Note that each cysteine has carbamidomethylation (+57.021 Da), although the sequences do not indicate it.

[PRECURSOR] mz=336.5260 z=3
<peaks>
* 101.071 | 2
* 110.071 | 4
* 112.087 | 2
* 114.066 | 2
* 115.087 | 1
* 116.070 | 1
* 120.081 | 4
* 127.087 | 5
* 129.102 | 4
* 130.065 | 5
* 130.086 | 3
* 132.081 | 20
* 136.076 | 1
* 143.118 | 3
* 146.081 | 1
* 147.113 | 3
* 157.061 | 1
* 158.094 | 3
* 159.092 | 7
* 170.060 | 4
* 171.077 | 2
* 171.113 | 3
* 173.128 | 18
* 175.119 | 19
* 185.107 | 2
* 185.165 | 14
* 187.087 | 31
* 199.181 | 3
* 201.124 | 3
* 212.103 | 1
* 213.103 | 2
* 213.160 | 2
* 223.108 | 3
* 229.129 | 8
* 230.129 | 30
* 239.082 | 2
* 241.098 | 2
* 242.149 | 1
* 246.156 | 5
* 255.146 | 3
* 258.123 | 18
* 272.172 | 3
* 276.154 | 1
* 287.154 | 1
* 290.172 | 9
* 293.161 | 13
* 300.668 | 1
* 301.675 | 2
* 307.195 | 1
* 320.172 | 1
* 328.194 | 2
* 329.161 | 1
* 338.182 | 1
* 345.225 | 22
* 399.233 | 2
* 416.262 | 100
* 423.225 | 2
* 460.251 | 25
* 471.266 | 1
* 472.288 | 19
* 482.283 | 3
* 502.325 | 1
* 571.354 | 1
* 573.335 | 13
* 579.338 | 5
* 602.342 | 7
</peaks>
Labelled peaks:
y1: 175.12
y4: 482.28
y5: 579.34
y5 2+: 290.17
y1-NH3: 158.09
a2: 199.18
imm(H): 110.07
imm(R-NH3): 112.09
Best hit: ILSDPGLHR (0.90)
PTMs: none
Molecular formula: C44H74N14O13
Calculated mass: 1006.5560 Da
Precursor error: +0.2 ppm
Share of listed intensity explained: 10%
Bond coverage: 3 of 8
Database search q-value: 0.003
Organism: Homo sapiens
Residues whose order the peaks leave open: I1-D4, G6-H8

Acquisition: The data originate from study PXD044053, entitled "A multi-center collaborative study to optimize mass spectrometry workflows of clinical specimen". This sample is of Homo sapiens origin. Digestion: trypsin. The spectra were recorded with HCD fragmentation.